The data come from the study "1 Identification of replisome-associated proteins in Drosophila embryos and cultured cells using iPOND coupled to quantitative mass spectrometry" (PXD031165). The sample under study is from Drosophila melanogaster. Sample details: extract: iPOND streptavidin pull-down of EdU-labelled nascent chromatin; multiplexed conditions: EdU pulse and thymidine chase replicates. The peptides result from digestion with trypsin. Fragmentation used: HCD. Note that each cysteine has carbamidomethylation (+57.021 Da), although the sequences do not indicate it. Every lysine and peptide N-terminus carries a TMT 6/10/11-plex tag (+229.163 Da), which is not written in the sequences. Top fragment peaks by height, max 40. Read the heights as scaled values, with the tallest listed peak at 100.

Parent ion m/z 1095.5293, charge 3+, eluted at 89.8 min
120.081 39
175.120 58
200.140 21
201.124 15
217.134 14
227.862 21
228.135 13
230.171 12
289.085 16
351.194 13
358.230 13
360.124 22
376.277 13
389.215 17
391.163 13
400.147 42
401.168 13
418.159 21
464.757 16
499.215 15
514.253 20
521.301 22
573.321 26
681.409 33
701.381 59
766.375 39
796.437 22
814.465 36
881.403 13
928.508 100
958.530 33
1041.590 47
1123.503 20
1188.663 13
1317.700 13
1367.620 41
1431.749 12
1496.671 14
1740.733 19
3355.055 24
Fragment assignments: 175.120 y1, 389.215 y3, 766.375 y6, 881.403 y7, 1123.503 y9, 1367.620 y11, 1496.671 y12, 1740.733 y14, 358.230 b1, 573.321 b3, 701.381 b4, 814.465 b5, 928.508 b6, 1041.590 b7, 1188.663 b8, 1317.700 b9, 1431.749 b10, 200.140 internal LN-28, 228.135 internal LN, 391.163 internal FEN, 120.081 F immonium, 230.171 intact tag
Interpretation: QSQQLNIFENIEDEPFNQDFTEVDR 0.90
Formula: C140[13C]4H215N36[15N]O51
Precursor error: +5.7 ppm
Share of listed intensity explained: 63%
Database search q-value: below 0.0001
From protein: Kismet, isoform C (kis, B7Z002)
Residues: 1920-1944
Observed mass: 3283.566 Da